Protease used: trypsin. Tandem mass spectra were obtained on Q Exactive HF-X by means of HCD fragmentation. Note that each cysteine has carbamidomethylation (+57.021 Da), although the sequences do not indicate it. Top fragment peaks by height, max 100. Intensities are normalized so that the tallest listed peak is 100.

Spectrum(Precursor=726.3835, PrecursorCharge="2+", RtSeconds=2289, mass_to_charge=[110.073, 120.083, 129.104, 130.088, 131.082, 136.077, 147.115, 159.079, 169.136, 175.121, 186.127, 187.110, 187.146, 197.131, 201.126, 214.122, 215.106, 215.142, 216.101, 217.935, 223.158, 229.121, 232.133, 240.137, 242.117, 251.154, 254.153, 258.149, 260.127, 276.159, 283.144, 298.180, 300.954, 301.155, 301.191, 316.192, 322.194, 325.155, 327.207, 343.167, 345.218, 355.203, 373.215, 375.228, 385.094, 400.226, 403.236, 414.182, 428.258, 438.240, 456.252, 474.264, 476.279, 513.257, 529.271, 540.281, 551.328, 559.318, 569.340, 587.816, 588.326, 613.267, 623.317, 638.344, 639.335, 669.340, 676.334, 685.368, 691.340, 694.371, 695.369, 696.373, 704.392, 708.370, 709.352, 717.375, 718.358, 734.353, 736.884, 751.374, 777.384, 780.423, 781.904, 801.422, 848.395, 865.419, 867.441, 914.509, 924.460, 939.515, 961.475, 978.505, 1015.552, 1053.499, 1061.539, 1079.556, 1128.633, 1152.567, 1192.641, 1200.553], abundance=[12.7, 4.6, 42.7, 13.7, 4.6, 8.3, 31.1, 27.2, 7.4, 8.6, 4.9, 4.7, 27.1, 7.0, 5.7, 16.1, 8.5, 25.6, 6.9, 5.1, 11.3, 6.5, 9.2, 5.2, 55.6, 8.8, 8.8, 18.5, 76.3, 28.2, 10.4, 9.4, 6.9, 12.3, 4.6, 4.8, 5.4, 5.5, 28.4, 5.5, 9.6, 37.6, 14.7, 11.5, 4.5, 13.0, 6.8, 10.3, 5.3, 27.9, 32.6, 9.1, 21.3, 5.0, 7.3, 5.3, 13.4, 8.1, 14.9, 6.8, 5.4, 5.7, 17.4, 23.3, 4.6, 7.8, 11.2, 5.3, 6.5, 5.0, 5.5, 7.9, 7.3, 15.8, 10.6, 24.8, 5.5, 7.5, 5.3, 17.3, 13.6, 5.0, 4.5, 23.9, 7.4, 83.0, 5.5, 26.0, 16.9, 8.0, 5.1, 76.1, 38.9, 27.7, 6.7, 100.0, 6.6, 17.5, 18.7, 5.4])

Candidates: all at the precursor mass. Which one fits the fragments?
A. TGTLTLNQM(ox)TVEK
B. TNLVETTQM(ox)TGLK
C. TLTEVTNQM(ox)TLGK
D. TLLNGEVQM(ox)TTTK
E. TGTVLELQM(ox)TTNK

TGTLTLNQM(ox)TVEK, labeled A. b and y ions matched to peaks: 15 for A, 3 for B, 3 for C, 2 for D and 4 for E.

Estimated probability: 99%
Identified fragments:
129.104 y1-H2O
130.088 y1-NH3
131.082 a2
147.115 y1
159.079 b2
187.146 internal-TL-CO
197.131 internal-TL-H2O
201.126 internal-TV
215.142 internal-TL
229.121 internal-VE
232.133 a3
242.117 b3-H2O
258.149 y2-H2O
260.127 b3
276.159 y2
298.180 internal-TLT-H2O
316.192 internal-TLT
345.218 a4
355.203 b4-H2O
373.215 b4
375.228 y3
456.252 b5-H2O
474.264 b5
476.279 y4
540.281 y9²⁺
559.318 y5-CH4SO
569.340 b6-H2O
587.816 y10-H2O²⁺
623.317 y5
638.344 y11-H2O²⁺
717.375 parent-H2O²⁺
734.353 y6-NH3
751.374 y6
801.422 y7-CH4SO
848.395 y7-NH3
865.419 y7
914.509 y8-CH4SO
961.475 y8-NH3
978.505 y8
1015.552 y9-CH4SO
1061.539 y9-H2O
1079.556 y9
1192.641 y10
Likely also present: DGKVEFTTGDVER, charge 2, m/z 726.86; its peaks: y1 175.121, b3 301.155, b4 400.226, y3 403.236, b5 529.271, b6 676.334, b7 777.384, y8 924.460, y9 1053.499, y10 1152.567